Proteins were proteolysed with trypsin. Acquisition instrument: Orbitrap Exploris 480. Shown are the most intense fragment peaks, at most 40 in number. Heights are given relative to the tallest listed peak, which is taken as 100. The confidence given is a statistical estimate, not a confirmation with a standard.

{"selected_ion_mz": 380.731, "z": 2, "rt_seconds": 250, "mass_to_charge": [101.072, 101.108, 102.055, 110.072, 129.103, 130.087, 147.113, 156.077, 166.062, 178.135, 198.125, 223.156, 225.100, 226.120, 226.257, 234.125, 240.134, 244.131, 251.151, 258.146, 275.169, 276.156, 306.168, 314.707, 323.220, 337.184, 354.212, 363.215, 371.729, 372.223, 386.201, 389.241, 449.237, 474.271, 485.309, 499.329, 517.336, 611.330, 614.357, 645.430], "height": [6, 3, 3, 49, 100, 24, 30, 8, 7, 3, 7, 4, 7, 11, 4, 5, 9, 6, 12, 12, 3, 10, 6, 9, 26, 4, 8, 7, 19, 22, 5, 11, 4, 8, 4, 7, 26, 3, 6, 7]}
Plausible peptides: {"KTAALEK": 0.60, "KDGSLLK": 0.20, "KITAAEK": 0.05}
Different peptides fit this precursor.
Explained peaks, taking the likeliest candidate:
| m/z | ion |
|---|---|
| 129.103 | y1-H2O |
| 147.113 | y1 |
| 130.087 | y1-NH3 |
| 372.223 | b4 |
| 371.729 | parent-H2O 2+ |
| 258.146 | y2-H2O |
| 389.241 | y3 |
| 226.120 | int TAA-H2O |
| 276.156 | y2 |
| 354.212 | b4-H2O |
| 244.131 | int TAA |
| 614.357 | b6 |
| 485.309 | b5 |
| 101.108 | a1 |
| 102.055 | imm. E |